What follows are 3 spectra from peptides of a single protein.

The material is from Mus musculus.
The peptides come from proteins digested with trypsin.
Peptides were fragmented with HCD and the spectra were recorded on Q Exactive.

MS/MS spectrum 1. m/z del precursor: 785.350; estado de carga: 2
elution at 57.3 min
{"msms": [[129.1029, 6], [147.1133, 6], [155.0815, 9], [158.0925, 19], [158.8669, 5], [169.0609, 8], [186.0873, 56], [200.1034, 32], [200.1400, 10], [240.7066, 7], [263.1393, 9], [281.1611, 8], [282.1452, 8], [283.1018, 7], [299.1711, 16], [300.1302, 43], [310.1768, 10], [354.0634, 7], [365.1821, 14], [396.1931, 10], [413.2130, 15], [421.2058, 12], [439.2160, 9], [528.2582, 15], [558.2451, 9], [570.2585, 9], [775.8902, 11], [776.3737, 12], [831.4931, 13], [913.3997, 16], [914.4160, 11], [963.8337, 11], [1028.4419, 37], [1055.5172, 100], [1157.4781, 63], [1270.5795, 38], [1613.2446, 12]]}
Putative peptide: NANLEDTQNMEYK (prob. 0.99)
Ions assigned:
ion	m/z
y1-H2O	129.1029
y1	147.1133
a2	158.0925
b2-NH3	169.0609
b2	186.0873
b3-NH3	283.1018
internal-ANL	299.1711
b3	300.1302
y2	310.1768
b4-NH3	396.1931
b4	413.2130
y3-H2O	421.2058
y3	439.2160
y4	570.2585
y7	913.3997
y8	1028.4419
y9	1157.4781
y10	1270.5795

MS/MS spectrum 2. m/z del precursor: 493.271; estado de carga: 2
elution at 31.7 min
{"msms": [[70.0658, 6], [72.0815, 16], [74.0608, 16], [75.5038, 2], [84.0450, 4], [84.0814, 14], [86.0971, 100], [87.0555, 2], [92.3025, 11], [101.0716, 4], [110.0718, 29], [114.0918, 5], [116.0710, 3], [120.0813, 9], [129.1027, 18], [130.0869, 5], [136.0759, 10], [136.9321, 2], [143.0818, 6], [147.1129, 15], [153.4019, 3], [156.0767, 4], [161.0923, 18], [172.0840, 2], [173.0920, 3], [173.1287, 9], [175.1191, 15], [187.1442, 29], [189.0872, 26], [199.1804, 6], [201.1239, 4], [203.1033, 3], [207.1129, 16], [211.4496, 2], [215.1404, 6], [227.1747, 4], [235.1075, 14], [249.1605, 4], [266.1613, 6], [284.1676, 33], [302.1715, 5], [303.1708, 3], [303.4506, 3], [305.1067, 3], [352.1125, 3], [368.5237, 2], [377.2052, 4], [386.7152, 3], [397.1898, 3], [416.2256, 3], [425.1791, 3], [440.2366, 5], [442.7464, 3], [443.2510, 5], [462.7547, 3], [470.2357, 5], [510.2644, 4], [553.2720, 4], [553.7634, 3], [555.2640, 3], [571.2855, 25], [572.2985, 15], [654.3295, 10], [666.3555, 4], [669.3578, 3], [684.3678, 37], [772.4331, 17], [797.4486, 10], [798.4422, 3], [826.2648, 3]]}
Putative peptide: TSILTADHK (prob. 0.99)
Ions assigned:
ion	m/z
a1	74.0608
imm K-NH3	84.0814
imm L/I	86.0971
imm H	110.0718
y1-H2O	129.1027
y1-NH3	130.0869
y1	147.1129
a2	161.0923
internal-TA	173.0920
internal-SI-CO	173.1287
internal-LT-CO	187.1442
b2	189.0872
internal-IL-CO	199.1804
internal-SI	201.1239
internal-LT	215.1404
internal-IL	227.1747
y2-H2O	266.1613
b3	302.1715
internal-TADH	425.1791
y8 2+	442.7464
y4	470.2357
y5-H2O	553.2720
y5	571.2855
y6-H2O	666.3555
y6	684.3678
y7	797.4486

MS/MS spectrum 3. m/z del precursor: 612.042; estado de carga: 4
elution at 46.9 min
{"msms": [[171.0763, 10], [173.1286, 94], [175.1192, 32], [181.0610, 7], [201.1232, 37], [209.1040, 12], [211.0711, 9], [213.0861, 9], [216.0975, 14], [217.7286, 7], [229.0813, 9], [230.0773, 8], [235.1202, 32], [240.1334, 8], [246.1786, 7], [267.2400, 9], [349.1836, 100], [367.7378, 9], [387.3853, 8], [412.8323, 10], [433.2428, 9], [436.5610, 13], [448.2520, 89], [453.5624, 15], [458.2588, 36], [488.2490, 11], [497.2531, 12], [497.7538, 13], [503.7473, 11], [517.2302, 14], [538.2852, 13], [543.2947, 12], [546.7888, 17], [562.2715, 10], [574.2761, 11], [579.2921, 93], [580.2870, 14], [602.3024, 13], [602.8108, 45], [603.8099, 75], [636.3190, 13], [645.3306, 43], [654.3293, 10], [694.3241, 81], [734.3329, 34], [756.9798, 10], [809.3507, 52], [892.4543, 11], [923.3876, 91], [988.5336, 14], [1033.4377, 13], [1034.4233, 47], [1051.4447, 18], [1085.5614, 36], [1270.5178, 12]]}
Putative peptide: TVKEPHAETVNTSQNDDMVSSR (prob. 0.99)
Ions assigned:
ion	m/z
a2	173.1286
y1	175.1192
b2	201.1232
internal-HA	209.1040
internal-NT	216.0975
internal-ND	230.0773
internal-PH	235.1202
y3	349.1836
b12 3+	436.5610
y4	448.2520
b4	458.2588
b9-H2O 2+	488.2490
b9 2+	497.2531
b9 2+ 13C	497.7538
y9-H2O 2+	517.2302
b5-NH3	538.2852
b10 2+	546.7888
y5-NH3	562.2715
y5	579.2921
b11 2+	603.8099
b12-H2O 2+	645.3306
b12 2+	654.3293
y6	694.3241
y7	809.3507
b8	892.4543
y8	923.3876
y9-H2O	1033.4377
y9-NH3	1034.4233
y9	1051.4447

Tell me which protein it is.
Protein ELYS (Ahctf1, Q8CJF7).